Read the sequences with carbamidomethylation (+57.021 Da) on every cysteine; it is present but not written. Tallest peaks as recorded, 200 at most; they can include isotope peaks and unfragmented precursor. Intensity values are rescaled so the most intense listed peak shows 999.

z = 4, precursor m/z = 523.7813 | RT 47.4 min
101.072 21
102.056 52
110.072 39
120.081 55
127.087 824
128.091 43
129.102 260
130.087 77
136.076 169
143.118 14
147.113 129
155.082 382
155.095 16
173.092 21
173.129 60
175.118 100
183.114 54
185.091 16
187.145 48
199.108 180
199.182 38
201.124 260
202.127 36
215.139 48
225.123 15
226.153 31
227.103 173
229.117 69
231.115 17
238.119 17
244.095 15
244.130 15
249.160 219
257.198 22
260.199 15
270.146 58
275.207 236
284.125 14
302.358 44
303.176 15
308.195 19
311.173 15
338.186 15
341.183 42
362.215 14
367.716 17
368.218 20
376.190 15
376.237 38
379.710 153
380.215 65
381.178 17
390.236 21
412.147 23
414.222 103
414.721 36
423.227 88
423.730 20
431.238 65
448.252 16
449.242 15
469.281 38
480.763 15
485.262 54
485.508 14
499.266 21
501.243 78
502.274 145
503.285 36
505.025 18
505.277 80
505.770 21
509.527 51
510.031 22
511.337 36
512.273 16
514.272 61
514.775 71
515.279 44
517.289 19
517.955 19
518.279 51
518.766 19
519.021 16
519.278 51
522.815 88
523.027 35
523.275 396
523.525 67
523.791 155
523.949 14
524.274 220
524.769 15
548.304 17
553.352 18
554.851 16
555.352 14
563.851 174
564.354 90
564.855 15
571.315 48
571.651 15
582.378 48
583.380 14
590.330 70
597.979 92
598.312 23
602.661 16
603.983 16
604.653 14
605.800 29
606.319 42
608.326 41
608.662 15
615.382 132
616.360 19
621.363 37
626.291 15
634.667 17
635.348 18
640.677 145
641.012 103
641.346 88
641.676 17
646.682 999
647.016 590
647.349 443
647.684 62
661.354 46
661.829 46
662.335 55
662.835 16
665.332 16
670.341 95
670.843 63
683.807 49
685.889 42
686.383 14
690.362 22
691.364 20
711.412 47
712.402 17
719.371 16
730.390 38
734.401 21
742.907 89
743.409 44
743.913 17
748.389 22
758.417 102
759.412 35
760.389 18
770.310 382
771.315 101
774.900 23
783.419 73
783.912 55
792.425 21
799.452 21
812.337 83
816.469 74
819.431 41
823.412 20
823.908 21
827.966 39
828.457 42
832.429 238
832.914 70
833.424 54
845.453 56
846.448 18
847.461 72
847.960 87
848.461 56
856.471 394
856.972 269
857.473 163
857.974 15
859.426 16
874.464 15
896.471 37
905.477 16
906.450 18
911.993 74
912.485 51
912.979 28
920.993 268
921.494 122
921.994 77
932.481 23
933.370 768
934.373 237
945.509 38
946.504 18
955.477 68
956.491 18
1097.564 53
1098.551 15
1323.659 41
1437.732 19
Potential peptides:
* GPPEGGLNEDERLLPKDKK (firm, 99%)
Modified residues: none
Neutral mass: 2091.096 Da
Matched peaks:
| m/z | ion |
|---|---|
| 102.056 | imm E |
| 127.087 | a2 |
| 128.091 | a2 iso1 |
| 129.102 | y1-H2O |
| 130.087 | y1-NH3 |
| 147.113 | y1 |
| 155.082 | b2 |
| 199.108 | int. PE-CO |
| 226.153 | int. PK |
| 227.103 | int. PE |
| 244.095 | int. NE |
| 244.130 | int. KD |
| 257.198 | y2-H2O |
| 275.207 | y2 |
| 284.125 | int. PEG |
| 308.195 | y5++ |
| 341.183 | int. PKD |
| 376.237 | y9+++ |
| 381.178 | b4 |
| 390.236 | y3 |
| 485.262 | y17++++ |
| 485.508 | y17++++ iso1 |
| 509.527 | y18++++ |
| 554.851 | y9-H2O++ |
| 555.352 | y9-H2O++ iso1 |
| 563.851 | y9++ |
| 564.354 | y9++ iso1 |
| 564.855 | y9++ iso2 |
| 571.315 | y15+++ |
| 571.651 | y15+++ iso1 |
| 615.382 | y5 |
| 621.363 | y10++ |
| 646.682 | y17+++ |
| 647.016 | y17+++ iso1 |
| 647.349 | y17+++ iso2 |
| 647.684 | y17+++ iso3 |
| 685.889 | y11++ |
| 734.401 | y12-NH3++ |
| 742.907 | y12++ |
| 743.409 | y12++ iso1 |
| 743.913 | y12++ iso2 |
| 799.452 | y13++ |
| 827.966 | y14++ |
| 847.461 | y15-H2O++ |
| 847.960 | y15-NH3++ |
| 848.461 | y15-NH3++ iso1 |
| 856.471 | y15++ |
| 856.972 | y15++ iso1 |
| 857.473 | y15++ iso2 |
| 857.974 | y15++ iso3 |
| 911.993 | y16-H2O++ |
| 920.993 | y16++ |
| 921.494 | y16++ iso1 |
| 921.994 | y16++ iso2 |

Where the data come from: Taxonomy: Homo sapiens. Sample details: material: cultured breast cancer cells. Digestion protease: trypsin. Fragmented using HCD.